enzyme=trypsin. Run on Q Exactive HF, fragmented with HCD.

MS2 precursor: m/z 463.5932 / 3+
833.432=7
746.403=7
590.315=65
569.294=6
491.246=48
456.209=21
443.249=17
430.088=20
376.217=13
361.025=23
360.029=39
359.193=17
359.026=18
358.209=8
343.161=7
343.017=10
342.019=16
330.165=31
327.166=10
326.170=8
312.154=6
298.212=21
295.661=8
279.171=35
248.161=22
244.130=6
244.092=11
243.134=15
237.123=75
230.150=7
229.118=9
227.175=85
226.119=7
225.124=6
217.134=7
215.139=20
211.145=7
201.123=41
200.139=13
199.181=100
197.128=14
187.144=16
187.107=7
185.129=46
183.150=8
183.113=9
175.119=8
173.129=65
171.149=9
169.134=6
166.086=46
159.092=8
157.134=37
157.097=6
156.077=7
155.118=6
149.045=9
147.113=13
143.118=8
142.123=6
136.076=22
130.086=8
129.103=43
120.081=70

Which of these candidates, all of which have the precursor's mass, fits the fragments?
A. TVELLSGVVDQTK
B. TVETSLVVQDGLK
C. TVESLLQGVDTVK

A. Number of matched b and y ions: 11 for A, 3 for B and 4 for C.

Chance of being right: 99%
Peak assignments:
* 147.113 = y1
* 248.161 = y2
* 376.217 = y3
* 491.246 = y4
* 590.315 = y5
* 295.661 = y5^2+
* 746.403 = y7
* 833.432 = y8
* 201.123 = b2
* 330.165 = b3
* 443.249 = b4
* 129.103 = y1-18
* 130.086 = y1-17
* 230.150 = y2-18
* 358.209 = y3-18
* 359.193 = y3-17
* 237.123 = y4-18^2+
* 183.113 = b2-18
* 312.154 = b3-18
* 173.129 = a2
* 226.119 = internal-SGV-18
* 244.130 = internal-SGV
* 343.161 = internal-VDQ